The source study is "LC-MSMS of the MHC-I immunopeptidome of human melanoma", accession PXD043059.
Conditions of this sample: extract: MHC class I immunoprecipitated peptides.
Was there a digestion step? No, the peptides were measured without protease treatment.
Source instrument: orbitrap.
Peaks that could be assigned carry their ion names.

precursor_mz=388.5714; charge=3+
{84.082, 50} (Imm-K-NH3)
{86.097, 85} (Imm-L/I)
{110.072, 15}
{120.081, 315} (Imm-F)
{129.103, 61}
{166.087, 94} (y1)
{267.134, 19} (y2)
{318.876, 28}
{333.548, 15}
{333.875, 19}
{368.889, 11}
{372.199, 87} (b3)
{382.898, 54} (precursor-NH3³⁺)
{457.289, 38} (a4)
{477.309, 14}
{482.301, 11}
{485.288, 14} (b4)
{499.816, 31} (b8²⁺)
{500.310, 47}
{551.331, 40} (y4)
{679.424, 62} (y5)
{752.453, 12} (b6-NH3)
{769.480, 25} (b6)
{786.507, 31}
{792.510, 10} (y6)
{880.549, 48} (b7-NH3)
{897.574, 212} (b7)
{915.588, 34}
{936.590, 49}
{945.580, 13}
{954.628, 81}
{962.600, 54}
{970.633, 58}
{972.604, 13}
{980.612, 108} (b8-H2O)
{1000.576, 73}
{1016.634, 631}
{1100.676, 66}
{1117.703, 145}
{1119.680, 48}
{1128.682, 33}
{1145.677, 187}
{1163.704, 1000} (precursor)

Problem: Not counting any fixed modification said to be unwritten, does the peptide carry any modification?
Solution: No modification to report.

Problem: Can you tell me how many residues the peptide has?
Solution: Peptide length = 9 residues.

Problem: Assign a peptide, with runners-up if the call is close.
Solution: RTNIKRKTF (prob. 99%)

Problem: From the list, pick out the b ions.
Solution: b3, b4, b6, b7 and b8.

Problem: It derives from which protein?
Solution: Polycomb protein SUZ12 (SUZ12, Q15022), residues 124 to 132.

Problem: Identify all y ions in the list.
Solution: y1, y2, y4, y5 and y6.